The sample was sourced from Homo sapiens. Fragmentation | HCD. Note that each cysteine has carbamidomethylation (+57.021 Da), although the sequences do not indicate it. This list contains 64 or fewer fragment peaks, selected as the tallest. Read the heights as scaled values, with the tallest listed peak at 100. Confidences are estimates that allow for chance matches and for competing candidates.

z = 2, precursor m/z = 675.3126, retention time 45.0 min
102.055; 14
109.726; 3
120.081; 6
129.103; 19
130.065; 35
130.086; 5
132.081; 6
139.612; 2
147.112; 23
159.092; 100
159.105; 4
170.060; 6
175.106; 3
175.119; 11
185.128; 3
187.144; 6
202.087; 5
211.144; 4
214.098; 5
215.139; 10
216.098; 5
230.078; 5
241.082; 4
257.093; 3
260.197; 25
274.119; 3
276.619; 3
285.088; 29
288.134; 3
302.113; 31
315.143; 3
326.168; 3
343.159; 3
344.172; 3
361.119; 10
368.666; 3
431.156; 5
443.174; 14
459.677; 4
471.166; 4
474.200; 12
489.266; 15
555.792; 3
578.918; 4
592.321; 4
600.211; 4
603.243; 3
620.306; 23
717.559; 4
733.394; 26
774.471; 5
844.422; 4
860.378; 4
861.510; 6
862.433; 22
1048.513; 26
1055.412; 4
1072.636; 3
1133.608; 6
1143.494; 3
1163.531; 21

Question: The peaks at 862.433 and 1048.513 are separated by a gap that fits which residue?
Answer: The gap amounts to 186.080; the matching residue is tryptophan (W) at residue mass 186.079.

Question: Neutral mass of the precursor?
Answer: With 1.00728 as the proton mass, (m/z − 1.00728) × 2 = 1348.611 Da.

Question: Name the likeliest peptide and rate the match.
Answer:
1. WDWELMNDIK (0.99)

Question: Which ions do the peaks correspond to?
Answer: immonium E (102.055) | y1-18 (129.103) | y1-17 (130.086) | y1 (147.112) | immonium W (159.092) | ND internal (230.078) | y2 (260.197) | a2 (274.119) | b2 (302.113) | NDI internal (343.159) | MND internal (361.119) | DWE internal (431.156) | LMND internal (474.200) | y4 (489.266) | y5 (620.306) | y6 (733.394) | y7-18 (844.422) | y7 (862.433) | y8 (1048.513) | y9 (1163.531)